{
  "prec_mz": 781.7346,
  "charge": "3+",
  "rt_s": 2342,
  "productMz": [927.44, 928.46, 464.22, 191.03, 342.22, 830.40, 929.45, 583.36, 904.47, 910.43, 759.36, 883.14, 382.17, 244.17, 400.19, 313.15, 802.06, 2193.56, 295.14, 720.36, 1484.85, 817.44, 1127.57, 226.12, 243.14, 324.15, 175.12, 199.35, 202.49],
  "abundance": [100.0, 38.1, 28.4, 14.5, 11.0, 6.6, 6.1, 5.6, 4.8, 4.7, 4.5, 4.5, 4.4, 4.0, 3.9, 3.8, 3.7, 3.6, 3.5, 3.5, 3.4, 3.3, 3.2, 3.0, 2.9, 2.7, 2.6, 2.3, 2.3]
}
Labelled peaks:
175.12 → y1 +R
759.36 → y6
830.40 → y7 +A
927.44 → y8 +P
464.22 → y8 2+
1127.57 → y10 +SL
720.36 → y13 2+ +PSQ
243.14 → b2 +NK
342.22 → b3 +V
583.36 → b5 +QL
910.43 → y8-NH3
928.46 → y17-H2O 2+
226.12 → b2-NH3
295.14 → int. PSQ-H2O
313.15 → int. PSQ
Ranking:
  NKVQLSFSPSQSLPASQTHMR: 0.90
Modified residues: none
Mass error: +0.8 ppm
Explained intensity: 78%
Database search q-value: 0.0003
Taxon: Rattus norvegicus
Stretches of unproven order: N1-K2, Q4-L5, S6-S8, P9-Q11, S12-L13, S16-M20

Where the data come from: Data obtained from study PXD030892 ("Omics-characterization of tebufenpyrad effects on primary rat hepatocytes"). Origin (species): Rattus norvegicus. The sample: treatment: vehicle (DMSO); dose: 0 µM (1% DMSO); time: 24 h. Proteins were cut into peptides with trypsin. The measurements were made on Q Exactive.